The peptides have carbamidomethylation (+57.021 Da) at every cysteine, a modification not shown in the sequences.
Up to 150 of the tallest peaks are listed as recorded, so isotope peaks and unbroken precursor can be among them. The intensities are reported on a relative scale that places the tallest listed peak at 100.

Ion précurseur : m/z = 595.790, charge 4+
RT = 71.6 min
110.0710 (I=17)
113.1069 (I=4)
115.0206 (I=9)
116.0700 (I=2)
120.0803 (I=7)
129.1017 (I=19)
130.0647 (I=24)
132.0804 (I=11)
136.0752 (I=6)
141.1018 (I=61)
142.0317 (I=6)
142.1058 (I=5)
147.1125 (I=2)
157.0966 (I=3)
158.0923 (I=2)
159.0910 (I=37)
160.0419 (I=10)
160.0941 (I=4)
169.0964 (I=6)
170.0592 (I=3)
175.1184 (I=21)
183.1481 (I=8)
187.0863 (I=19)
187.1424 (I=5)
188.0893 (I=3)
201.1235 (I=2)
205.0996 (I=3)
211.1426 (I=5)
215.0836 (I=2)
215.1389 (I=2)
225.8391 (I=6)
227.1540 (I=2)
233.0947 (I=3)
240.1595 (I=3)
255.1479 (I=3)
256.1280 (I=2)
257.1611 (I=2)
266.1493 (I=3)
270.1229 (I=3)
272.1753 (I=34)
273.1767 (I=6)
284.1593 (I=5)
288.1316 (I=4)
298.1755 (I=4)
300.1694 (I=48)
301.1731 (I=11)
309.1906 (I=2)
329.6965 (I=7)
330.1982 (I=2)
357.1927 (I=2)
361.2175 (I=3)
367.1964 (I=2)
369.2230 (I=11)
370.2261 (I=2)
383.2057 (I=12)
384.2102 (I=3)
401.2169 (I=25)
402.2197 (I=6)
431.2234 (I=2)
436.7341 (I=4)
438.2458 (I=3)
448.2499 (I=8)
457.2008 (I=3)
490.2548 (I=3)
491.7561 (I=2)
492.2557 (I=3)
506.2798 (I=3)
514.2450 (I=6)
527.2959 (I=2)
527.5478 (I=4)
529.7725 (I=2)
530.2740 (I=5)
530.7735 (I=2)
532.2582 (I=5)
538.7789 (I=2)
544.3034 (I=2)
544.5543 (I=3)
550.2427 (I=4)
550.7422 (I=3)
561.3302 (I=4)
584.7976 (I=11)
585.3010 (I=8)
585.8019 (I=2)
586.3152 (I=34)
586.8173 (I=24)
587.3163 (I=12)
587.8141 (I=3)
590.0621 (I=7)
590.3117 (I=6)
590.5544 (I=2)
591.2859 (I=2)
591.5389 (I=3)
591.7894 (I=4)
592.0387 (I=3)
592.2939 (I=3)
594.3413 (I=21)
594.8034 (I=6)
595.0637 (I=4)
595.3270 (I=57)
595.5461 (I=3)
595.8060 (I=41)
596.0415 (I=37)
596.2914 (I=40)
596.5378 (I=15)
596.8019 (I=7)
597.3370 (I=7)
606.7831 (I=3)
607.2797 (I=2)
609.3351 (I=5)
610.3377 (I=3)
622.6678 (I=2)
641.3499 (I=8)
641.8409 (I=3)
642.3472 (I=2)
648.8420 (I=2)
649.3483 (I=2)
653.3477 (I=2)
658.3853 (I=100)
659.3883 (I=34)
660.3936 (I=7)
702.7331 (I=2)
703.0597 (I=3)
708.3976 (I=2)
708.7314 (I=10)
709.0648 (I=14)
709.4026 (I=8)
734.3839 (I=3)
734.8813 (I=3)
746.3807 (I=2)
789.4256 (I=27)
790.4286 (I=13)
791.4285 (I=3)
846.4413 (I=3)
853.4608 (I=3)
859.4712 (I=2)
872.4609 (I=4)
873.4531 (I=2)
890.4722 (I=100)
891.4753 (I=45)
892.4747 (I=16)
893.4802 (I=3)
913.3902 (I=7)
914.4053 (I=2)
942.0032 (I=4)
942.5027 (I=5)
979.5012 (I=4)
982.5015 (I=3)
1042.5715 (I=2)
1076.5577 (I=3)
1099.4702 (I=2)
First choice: KSHEGTSGEWIWESLFHPPR (confidence 99%)
PTMs: none
Chemical formula: C109H154N30O31
Monoisotopic mass: 2379.1396 Da
Intensity explained: 16%
Bond coverage: 10 of 19
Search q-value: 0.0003
Source protein: AT-rich interactive domain-containing protein 2 (ARID2, Q68CP9)
Location: 255-274
Taxon: Homo sapiens
Neutral mass: 2379.131 Da
Specificity: one end was not made by the enzyme
Residues the ladder does not order: K1-E9, S14-L15
Interpreted peaks: [(110.0710, "imm. H"), (120.0803, "imm. F"), (158.0923, "y1-17"), (159.0910, "imm. W"), (160.0941, "imm. W 13C"), (175.1184, "y1"), (255.1479, "y2-17"), (272.1753, "y2"), (273.1767, "y2 13C"), (369.2230, "y3"), (370.2261, "y3 13C"), (457.2008, "b9^2"), (491.7561, "y8^2"), (492.2557, "y8^2 13C"), (506.2798, "y4"), (550.2427, "b10^2"), (550.7422, "b10^2 13C"), (584.7976, "y9^2"), (585.3010, "y9^2 13C"), (585.8019, "y9^2 13C2"), (591.2859, "p-18^4"), (591.5389, "p-17^4"), (591.7894, "p-17^4 13C"), (592.0387, "p-17^4 13C2"), (592.2939, "p-17^4 13C3"), (606.7831, "b11^2"), (607.2797, "b11^2 13C"), (641.3499, "y10^2"), (653.3477, "y5"), (734.3839, "y11^2"), (734.8813, "y11^2 13C"), (853.4608, "y7"), (913.3902, "b9"), (982.5015, "y8"), (1099.4702, "b10")]

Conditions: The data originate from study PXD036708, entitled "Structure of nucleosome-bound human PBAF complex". The sample derives from Homo sapiens. Protease for the digest: trypsin. Spectra from Q Exactive, fragmentation method HCD.